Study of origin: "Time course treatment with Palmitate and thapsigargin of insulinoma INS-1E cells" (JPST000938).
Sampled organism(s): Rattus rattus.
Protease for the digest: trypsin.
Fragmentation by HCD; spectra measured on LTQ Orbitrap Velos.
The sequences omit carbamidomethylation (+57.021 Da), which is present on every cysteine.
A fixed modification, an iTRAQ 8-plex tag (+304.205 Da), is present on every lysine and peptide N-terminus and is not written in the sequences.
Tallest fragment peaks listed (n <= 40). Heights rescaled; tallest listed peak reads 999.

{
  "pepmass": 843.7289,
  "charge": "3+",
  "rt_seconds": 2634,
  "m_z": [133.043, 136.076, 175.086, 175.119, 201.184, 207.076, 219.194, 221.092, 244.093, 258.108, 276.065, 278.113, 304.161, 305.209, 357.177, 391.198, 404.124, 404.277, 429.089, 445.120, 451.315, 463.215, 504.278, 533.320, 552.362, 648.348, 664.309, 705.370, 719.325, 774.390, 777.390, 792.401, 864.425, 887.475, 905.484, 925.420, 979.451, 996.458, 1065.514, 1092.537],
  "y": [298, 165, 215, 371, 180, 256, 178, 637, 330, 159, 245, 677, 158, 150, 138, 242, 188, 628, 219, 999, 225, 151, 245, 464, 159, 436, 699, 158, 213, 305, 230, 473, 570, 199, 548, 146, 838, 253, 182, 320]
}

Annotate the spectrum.
y1 175.119; y2 304.161; y4 504.278; y5 664.309; y6 777.390; y7 864.425; y8 979.451; y9 1092.537; b1 404.277; b2 533.320; b3 648.348; b4 705.370; b5 792.401; b6 905.484; b7 1065.514; b5-H2O 774.390; b6-H2O 887.475; internal DQ 244.093; internal QE 258.108; internal CD 276.065; internal CDQ 404.124; immonium C(cam) 133.043; intact tag 305.209

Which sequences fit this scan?
VEN(+0.98)GSLCDQEIDSICSIER (confident, 99%)

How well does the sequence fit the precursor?
The theoretical value, m/z 843.7299, yields a relative error of -1.1 ppm.